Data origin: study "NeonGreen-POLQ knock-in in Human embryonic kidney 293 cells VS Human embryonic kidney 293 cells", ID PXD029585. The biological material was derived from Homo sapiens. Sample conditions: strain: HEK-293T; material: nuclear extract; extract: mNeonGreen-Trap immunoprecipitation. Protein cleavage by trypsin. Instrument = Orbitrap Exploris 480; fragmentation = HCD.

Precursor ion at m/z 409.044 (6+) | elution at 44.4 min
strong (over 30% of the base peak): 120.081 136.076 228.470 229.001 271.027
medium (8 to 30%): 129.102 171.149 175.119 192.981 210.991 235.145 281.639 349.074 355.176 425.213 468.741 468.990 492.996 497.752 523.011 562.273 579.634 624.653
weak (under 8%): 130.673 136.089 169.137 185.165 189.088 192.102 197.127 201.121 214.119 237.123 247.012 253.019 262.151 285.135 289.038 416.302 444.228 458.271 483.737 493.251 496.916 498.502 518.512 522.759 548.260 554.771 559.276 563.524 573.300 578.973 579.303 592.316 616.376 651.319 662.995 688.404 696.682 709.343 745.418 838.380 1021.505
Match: VVYTDHQRLELEKEFHYSR
Match probability: 0.99
Mods: none; Molecular formula: C110H165N31O33; Calculated monoisotopic mass: 2448.2186 Da; Intensity explained: 37%; Precursor neutral mass: 2448.220 Da; Residues whose order the peaks leave open: V1-Y3, Q7-L11
Ions assigned: F immonium = 120.081; Y immonium = 136.076; a2 = 171.149; y1 = 175.119; y5+++ = 237.123; y2 = 262.151; y4++ = 281.639; y5++ = 355.176; y3 = 425.213; y7++ = 483.737; y8++ = 548.260; y4 = 562.273; y13+++ = 578.973; y13+++ M+1 = 579.303; y13+++ M+2 = 579.634; y14+++ = 624.653; y15+++ = 662.995; y16+++ = 696.682; y5 = 709.343; y6 = 838.380